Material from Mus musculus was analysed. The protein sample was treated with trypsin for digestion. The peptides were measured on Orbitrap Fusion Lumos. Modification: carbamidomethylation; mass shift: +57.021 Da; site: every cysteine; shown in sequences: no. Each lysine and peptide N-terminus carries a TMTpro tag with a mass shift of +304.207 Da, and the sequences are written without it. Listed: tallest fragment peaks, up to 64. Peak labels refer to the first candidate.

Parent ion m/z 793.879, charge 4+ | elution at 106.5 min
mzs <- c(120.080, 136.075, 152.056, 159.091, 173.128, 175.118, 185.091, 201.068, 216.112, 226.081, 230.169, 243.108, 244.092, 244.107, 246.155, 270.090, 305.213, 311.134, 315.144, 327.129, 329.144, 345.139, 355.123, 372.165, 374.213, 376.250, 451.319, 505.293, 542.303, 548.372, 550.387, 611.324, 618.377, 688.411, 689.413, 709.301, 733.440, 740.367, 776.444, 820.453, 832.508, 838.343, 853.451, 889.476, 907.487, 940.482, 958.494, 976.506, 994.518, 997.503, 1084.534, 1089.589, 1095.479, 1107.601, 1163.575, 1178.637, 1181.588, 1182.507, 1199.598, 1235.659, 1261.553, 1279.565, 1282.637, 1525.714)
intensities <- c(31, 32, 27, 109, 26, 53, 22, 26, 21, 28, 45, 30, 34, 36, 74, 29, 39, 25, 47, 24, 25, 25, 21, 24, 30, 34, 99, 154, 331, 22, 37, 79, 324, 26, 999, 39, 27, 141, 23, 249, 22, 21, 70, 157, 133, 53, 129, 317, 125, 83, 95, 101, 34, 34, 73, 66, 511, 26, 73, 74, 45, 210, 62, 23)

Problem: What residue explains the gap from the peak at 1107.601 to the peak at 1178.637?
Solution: The distance between the peaks is 71.036, which fits the residue mass of alanine (A), 71.037.

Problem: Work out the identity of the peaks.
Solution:
175.118	y1 +R
246.155	y2 +A
374.213	y3 +Q
542.303	y5 +PA
709.301	y6 +S(ph)
838.343	y7 +E
1095.479	y10 +GSL
1182.507	y11 +S
1279.565	y12 +P
376.250	b1 +A
505.293	b2 +E
618.377	b3 +L
689.413	b4 +A
820.453	b5 +M
907.487	b6 +S
994.518	b7 +S
1107.601	b8 +L
1178.637	b9 +A
1235.659	b10 +G
611.324	y6-H3PO4
740.367	y7-H3PO4
853.451	y8-H3PO4
940.482	y9-H3PO4
997.503	y10-H3PO4
1084.534	y11-H3PO4
1181.588	y12-H3PO4
1261.553	y12-H2O
1282.637	y13-H3PO4
1525.714	y15-H3PO4
889.476	b6-H2O
976.506	b7-H2O
1089.589	b8-H2O
185.091	int(PS)
216.112	int(GW-CO)
226.081	int(NE-H2O)
243.108	int(QN)
244.092	int(NE)
244.107	int(GW)
315.144	int(WQ)
327.129	int(NET-H2O)
329.144	int(PSGS)
345.139	int(NET)
372.165	int(GWQ)
159.091	Imm-W
305.213	whole tag

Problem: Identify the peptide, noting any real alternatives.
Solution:
#1 AELAMSSLAGWQNETPSGSLES(ph)PAQAR | 99%

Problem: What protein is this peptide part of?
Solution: Ankyrin-3 (Ank3, G5E8K5), residues 1774 to 1800.

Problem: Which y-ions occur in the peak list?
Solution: y1, y2, y3, y5, y6, y7, y10, y11 and y12.

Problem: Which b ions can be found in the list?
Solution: b1, b2, b3, b4, b5, b6, b7, b8, b9 and b10.

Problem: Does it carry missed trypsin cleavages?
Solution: No.